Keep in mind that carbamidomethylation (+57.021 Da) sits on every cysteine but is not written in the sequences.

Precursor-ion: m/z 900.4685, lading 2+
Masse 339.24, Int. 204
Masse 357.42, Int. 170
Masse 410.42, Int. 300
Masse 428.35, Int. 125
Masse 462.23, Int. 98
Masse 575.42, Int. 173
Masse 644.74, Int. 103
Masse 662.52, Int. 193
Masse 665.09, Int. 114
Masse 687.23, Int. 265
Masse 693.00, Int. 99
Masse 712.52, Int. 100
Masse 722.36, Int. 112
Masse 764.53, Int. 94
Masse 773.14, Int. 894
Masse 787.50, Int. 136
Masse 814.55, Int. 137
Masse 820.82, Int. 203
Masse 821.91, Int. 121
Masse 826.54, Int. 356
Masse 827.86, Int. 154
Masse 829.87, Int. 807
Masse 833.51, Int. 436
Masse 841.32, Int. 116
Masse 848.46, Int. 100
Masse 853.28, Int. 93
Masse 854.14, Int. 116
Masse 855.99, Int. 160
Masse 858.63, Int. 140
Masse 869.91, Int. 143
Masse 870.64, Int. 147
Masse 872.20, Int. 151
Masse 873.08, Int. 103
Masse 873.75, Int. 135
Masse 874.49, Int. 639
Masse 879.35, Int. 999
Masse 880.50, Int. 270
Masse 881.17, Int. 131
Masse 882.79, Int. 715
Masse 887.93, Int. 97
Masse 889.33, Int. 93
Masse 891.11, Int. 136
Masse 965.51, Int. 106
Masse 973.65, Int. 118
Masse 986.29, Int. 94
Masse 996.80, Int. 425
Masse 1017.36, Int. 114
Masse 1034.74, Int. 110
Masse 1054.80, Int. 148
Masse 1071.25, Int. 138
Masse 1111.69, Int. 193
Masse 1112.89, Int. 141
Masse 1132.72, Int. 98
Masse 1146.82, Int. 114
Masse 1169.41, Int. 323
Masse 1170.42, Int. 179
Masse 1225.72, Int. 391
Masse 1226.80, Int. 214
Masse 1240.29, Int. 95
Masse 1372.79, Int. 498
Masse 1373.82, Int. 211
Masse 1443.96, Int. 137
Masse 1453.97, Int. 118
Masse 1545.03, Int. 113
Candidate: (+43.01)-VITAFNDGLNHLDSLK, probability 0.80
Measured neutral mass: 1798.922 Da
Fragment assignments: {"339.24": "b3-H2O", "357.42": "b3", "410.42": "b4-H2O", "428.35": "b4", "462.23": "y4", "575.42": "b5 or y5", "687.23": "y12^2", "712.52": "y6", "722.36": "y13^2", "773.14": "y14^2", "787.50": "b7-NH3", "826.54": "y7", "829.87": "y15^2", "996.80": "y9", "1111.69": "y10", "1225.72": "y11", "1226.80": "y11 isotope", "1372.79": "y12", "1373.82": "y12 isotope", "1443.96": "y13"}

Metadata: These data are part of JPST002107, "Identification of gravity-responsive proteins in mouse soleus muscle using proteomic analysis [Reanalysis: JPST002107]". organism=Mus musculus. Conditions of this sample: strain: C57BL/6J; material: soleus muscle; treatment: hypergravity. Proteolysis was carried out with trypsin. Instrument | LTQ Orbitrap Elite. Low-resolution MS/MS; allow 0.5 m/z on fragment masses.